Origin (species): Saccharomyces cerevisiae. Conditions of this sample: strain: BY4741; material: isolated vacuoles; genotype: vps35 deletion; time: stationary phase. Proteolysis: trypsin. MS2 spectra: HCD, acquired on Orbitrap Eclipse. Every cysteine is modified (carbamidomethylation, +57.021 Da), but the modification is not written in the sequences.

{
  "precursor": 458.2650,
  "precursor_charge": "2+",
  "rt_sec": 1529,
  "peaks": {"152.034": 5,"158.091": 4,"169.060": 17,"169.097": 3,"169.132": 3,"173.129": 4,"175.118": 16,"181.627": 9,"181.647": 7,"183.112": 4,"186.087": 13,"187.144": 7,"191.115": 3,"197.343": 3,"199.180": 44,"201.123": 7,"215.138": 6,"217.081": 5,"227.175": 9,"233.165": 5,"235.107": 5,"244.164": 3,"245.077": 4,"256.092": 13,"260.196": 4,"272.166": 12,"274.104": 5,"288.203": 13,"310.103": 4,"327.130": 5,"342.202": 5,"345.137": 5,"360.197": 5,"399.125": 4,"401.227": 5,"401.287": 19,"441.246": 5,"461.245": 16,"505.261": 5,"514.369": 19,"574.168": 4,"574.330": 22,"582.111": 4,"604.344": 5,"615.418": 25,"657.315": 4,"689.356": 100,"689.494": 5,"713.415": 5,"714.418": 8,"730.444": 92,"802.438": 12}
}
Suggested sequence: LIDITNAR
Confidence in the match: almost certain, 99%
PTMs: none
Chemical formula: C39H70N12O13
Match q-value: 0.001
Observed mass: 914.515 Da
Residues the ladder does not order: N6-A7
Assigned peaks:
- 158.091: y1-NH3
- 175.118: y1
- 199.180: a2
- 227.175: b2
- 342.202: b3
- 360.197: y3
- 461.245: y4
- 574.330: y5
- 689.356: y6
- 802.438: y7